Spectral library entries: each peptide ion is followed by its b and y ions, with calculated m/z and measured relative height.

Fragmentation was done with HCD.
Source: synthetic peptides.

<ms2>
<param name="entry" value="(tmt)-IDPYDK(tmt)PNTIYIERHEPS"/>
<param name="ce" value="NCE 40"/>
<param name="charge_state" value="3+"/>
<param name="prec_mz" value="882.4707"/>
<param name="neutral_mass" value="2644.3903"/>
<mass>203.103 313.156 343.254 458.281 469.204 555.334 595.845 625.305 644.371 701.393 718.397 751.916 754.348 808.458 833.424 867.432 889.990 906.994 946.532 964.507 1011.053 1030.495 1094.565 1143.579 1244.627 1455.723</mass>
<I>12 4 20 100 4 3 11 10 1 6 3 8 4 8 28 3 7 11 3 2 2 8 6 2 3 7</I>
<ann>"y2+" "y5++" "b1+" "b2+" "y4+" "b3+" "b6++" "y5+" "b7++" "b8++" "b4+" "b9++" "y6+" "b10++" "b5+" "y7+" "b11++" "y13++" "b12++" "y14++" "b13++" "y8+" "y16++" "y9+" "y10+" "y12+"</ann>
</ms2>

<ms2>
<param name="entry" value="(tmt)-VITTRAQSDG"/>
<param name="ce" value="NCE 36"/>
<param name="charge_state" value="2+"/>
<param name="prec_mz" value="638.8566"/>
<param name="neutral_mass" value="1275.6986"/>
<mass>191.066 278.098 329.239 400.763 406.157 436.282 442.323 477.194 500.311 543.370 543.827 601.341 633.295 644.418 734.343 835.390 871.556 948.474</mass>
<I>5 5 40 16 2 3 18 1 7 13 4 100 2 8 4 11 2 30</I>
<ann>"y2+" "y3+" "b1+" "b5++" "y4+" "b6++" "b2+" "y5+" "b7++" "b3+" "b8++" "b9++" "y6+" "b4+" "y7+" "y8+" "b6+" "y9+"</ann>
</ms2>

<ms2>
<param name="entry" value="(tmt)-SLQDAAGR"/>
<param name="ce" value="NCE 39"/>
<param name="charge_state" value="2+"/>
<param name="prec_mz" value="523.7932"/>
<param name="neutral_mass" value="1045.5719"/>
<mass>175.119 232.140 303.178 317.202 374.215 430.286 489.242 558.345 617.300 673.372 730.384 744.409 815.446 872.468</mass>
<I>28 4 5 18 100 15 6 12 8 86 11 25 16 13</I>
<ann>"y1+" "y2+" "y3+" "b1+" "y4+" "b2+" "y5+" "b3+" "y6+" "b4+" "y7+" "b5+" "b6+" "b7+"</ann>
</ms2>

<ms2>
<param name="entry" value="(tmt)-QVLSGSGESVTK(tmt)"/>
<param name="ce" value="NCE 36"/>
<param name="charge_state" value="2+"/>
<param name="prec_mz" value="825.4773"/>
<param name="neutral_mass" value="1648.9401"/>
<mass>358.229 376.276 457.297 477.323 570.381 576.392 657.413 663.424 714.435 792.466 801.467 849.488 858.488 936.520 987.531 993.541 1074.563 1080.573 1173.631 1193.657 1274.679 1292.726</mass>
<I>100 44 73 46 58 14 28 34 11 7 17 17 6 12 21 33 18 54 13 46 11 38</I>
<ann>"b1+" "y1+" "b2+" "y2+" "b3+" "y3+" "b4+" "y4+" "b5+" "y5+" "b6+" "y6+" "b7+" "y7+" "b8+" "y8+" "b9+" "y9+" "b10+" "y10+" "b11+" "y11+"</ann>
</ms2>

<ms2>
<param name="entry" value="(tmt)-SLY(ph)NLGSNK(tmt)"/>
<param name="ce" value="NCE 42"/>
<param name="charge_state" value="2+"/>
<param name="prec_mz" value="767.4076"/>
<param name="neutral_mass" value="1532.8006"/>
<mass>317.202 376.276 430.286 490.319 577.351 634.372 673.316 747.456 787.359 861.499 900.443 957.464 1044.496 1104.529 1158.539</mass>
<I>100 52 51 25 20 52 18 17 30 13 9 6 2 3 3</I>
<ann>"b1+" "y1+" "b2+" "y2+" "y3+" "y4+" "b3+" "y5+" "b4+" "y6+" "b5+" "b6+" "b7+" "y7+" "b8+"</ann>
</ms2>

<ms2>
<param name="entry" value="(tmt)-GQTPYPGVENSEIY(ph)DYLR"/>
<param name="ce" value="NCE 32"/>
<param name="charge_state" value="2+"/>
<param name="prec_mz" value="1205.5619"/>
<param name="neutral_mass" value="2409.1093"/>
<mass>175.119 287.192 288.203 415.250 451.266 516.298 566.293 613.351 776.414 809.323 817.859 873.467 922.407 930.488 947.917 1029.557 1138.482 1158.599 1252.525 1272.642 1359.674 1381.567 1480.636 1488.717 1601.801 1634.710 1894.826 1959.857</mass>
<I>36 16 7 48 71 100 6 3 80 7 8 2 10 7 1 12 6 10 9 4 2 5 2 3 2 25 11 2</I>
<ann>"y1+" "b1+" "y2+" "b2+" "y3+" "b3+" "y4+" "b4+" "b5+" "y5+" "y13++" "b6+" "y6+" "b7+" "y15++" "b8+" "y8+" "b9+" "y9+" "b10+" "b11+" "y10+" "y11+" "b12+" "b13+" "y13+" "y15+" "b15+"</ann>
</ms2>

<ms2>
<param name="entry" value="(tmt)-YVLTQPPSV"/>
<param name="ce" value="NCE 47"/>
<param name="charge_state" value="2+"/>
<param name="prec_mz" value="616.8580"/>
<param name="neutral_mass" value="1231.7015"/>
<mass>118.086 205.118 302.171 393.234 399.224 492.302 605.386 706.434 834.492</mass>
<I>2 17 59 94 42 100 50 14 3</I>
<ann>"y1+" "y2+" "y3+" "b1+" "y4+" "b2+" "b3+" "b4+" "b5+"</ann>
</ms2>

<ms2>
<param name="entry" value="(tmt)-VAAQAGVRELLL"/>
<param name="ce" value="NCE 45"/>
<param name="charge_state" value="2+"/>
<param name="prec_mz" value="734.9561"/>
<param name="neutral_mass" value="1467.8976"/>
<mass>132.102 245.186 329.239 400.276 471.313 491.803 535.322 556.325 599.371 612.867 643.414 669.409 670.409 727.430 742.482 799.504 826.498 870.541 998.599 1069.636 1140.674</mass>
<I>4 12 100 75 60 21 7 10 85 3 9 6 44 86 2 12 18 11 5 12 20</I>
<ann>"y1+" "y2+" "b1+" "b2+" "b3+" "b8++" "y10++" "b9++" "b4+" "b10++" "y5+" "b11++" "b5+" "b6+" "y6+" "y7+" "b7+" "y8+" "y9+" "y10+" "y11+"</ann>
</ms2>

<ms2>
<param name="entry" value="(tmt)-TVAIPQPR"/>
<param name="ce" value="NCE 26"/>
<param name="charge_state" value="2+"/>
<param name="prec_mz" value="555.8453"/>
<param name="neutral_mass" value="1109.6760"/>
<mass>175.119 272.172 331.218 430.286 497.283 501.323 610.367 614.407 681.404 711.460 780.473 839.519 936.572</mass>
<I>15 18 34 24 38 35 14 100 29 4 39 56 3</I>
<ann>"y1+" "y2+" "b1+" "b2+" "y4+" "b3+" "y5+" "b4+" "y6+" "b5+" "y7+" "b6+" "b7+"</ann>
</ms2>